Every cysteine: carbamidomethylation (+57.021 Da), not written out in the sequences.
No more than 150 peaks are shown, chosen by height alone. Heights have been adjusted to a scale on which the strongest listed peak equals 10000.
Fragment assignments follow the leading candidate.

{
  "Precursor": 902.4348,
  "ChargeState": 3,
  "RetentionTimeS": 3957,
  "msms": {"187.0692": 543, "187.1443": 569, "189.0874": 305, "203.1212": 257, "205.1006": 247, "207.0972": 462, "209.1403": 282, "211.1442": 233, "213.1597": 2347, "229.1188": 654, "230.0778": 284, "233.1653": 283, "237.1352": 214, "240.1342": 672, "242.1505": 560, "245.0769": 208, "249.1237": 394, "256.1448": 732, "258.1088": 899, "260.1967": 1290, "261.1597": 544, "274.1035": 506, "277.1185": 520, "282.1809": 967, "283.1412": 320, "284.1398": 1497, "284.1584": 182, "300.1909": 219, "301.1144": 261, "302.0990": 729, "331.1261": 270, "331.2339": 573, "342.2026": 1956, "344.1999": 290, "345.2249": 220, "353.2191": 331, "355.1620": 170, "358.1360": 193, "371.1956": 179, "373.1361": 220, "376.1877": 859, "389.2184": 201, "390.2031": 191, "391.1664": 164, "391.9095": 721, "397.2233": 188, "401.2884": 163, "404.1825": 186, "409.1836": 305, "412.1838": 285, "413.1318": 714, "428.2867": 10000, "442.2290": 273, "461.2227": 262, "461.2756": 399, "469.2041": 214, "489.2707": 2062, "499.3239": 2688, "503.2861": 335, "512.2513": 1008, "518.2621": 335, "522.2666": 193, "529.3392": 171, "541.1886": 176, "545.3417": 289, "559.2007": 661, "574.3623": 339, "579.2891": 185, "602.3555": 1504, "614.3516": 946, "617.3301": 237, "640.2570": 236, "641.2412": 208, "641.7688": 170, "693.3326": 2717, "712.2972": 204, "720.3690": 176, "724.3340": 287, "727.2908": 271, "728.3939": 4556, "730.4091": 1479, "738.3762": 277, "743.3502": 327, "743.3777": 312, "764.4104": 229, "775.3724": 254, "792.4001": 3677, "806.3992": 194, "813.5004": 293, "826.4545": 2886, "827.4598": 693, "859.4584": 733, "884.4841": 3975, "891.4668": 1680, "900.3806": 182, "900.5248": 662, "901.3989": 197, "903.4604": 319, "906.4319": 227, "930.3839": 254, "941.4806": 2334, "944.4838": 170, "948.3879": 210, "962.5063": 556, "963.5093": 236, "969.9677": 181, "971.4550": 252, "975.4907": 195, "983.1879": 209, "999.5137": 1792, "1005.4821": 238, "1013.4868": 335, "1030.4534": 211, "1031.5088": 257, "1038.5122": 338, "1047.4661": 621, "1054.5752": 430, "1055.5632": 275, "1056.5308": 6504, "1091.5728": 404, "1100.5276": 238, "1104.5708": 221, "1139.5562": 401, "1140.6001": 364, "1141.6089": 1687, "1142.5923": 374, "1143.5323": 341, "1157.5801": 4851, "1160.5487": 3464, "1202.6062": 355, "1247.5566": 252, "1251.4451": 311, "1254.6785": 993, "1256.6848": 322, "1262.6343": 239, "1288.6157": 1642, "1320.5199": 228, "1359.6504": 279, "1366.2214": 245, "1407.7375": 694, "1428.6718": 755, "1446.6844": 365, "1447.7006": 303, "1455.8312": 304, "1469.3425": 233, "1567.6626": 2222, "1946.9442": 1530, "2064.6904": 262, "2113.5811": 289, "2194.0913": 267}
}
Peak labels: b2 (213.16), int VE (229.12), int ND (230.08), int FL-CO (233.17), int APA (240.13), int LQ (242.15), int ED (245.08), int EF-CO (249.12), int QE (258.11), y2 (260.20), int FL (261.16), int TGD (274.10), int EF (277.12), int PAL (282.18), int NDA (301.11), int EDG (302.10), int TGDG (331.13), y3 (331.23), b3 (342.20), int APAL (353.22), int DAPA (355.16), int LQE (371.20), int QED (373.14), int VEF (376.19), int FLQ (389.22), int EFL (390.20), int SAMT (391.17), y4 (428.29), a4 (461.28), b4 (489.27), y5 (499.32), int EFLQ (518.26), a5 (574.36), y12^2 (579.29), b5 (602.36), y6 (614.35), y7 (728.39), b6 (730.41), b7 (859.46), y9 (884.48), y10 (999.51), b9-H2O (1013.49), b9 (1031.51), y11-H2O (1038.51), y11 (1056.53), y12 (1157.58), b10 (1160.55), y13 (1288.62), y14 (1359.65), y15-H2O (1428.67), y15 (1446.68)
Assignment: IVEFLQEDGEVSAMTGDGVNDAPALK (prob. 99%)
PTMs: none
Molecular formula: C116H185N29O43S
Share of listed intensity explained: 57%
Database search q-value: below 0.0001

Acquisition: This one is from Schistosoma mansoni. Sample conditions: material: esophageal fragment; time: adult, 45 days after mouse infection. Protease: trypsin.